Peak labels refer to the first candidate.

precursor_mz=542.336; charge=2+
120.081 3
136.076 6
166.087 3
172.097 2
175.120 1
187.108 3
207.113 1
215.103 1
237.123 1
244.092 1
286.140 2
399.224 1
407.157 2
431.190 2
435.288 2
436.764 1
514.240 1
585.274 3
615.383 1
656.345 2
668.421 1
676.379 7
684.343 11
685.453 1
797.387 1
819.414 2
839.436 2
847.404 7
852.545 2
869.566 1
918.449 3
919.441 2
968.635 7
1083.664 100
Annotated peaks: 175.120: y1, 187.108: a2, 215.103: b2, 286.140: b3, 399.224: b4, 435.288: y8++, 668.421: y6-NH3, 685.453: y6, 852.545: y8-NH3, 869.566: y8, 968.635: y9, 1083.664: parent
Best candidate: DVAIIAGRLR
ID confidence: 90%
Close rivals: nothing close
Backbone bonds with an ion: 5 of 9
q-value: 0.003
Protein: Bcl-2-like protein 15 (BCL2L15, Q5TBC7)
Residues: 49-58
Protein's organism: Homo sapiens
Probably co-isolated: RENNAVYAF (2+), giving 166.087: y1, 237.123: y2, 514.240: b4, 585.274: b5, 684.343: b6, 847.404: b7, 918.449: b8

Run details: The sample was sourced from Homo sapiens. Conditions of this sample: material: primary tumor tissue (colon); clinical group: colorectal adenocarcinoma; extract: HLA class I peptides (W6/32 immunoprecipitation). The experiment did not involve protease digestion of the sample. The instrument was Orbitrap Ascend.